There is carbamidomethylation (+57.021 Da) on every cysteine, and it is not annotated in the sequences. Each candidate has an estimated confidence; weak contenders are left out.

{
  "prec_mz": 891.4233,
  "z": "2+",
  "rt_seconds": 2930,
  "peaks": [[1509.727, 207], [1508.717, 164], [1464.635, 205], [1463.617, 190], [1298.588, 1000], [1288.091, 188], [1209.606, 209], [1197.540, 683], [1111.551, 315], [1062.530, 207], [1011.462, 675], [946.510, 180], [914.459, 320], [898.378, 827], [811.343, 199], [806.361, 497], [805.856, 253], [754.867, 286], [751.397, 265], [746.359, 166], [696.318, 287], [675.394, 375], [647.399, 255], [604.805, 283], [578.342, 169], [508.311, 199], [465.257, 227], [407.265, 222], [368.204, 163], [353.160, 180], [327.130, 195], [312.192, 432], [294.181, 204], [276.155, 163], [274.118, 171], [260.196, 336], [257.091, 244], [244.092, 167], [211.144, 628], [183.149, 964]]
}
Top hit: WSPITWLSDQEYEK (very strong, 99%)
Mods: none
Elemental formula: C83H116N18O26
Precursor error: +0.7 ppm
Explained intensity: 44%
Backbone bonds with an ion: 8 of 13
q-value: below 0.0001
From protein: Uncharacterized protein (CTHT_0026960, G0S6V0)
Precursor neutral mass: 1780.832 Da
Order not shown by the fragments: W1-S2, P3-I4, Q10-Y12, E13-K14
Fragment annotation: 1298.588 y10; 898.378 y7; 1197.540 y9; 1011.462 y8; 312.192 PIT internal; 696.318 y5; 754.867 y12++; 1509.727 y12 iso1; 294.181 PIT-H2O internal; 811.343 y6; 353.160 b3-H2O; 274.118 b2; 746.359 y12-NH3++; 1508.717 y12; 276.155 y2

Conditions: Taxon: Thermochaetoides thermophila. Purified complex I reduced with TCEP, alkylated with IAA, digested on S-Trap, C18 desalted; nanoLC on 50 cm C18 column, 45 min gradient, Orbitrap Fusion Lumos data-dependent HCD. Enzyme: trypsin. The spectra come from Orbitrap Fusion Lumos, and fragmentation was by HCD.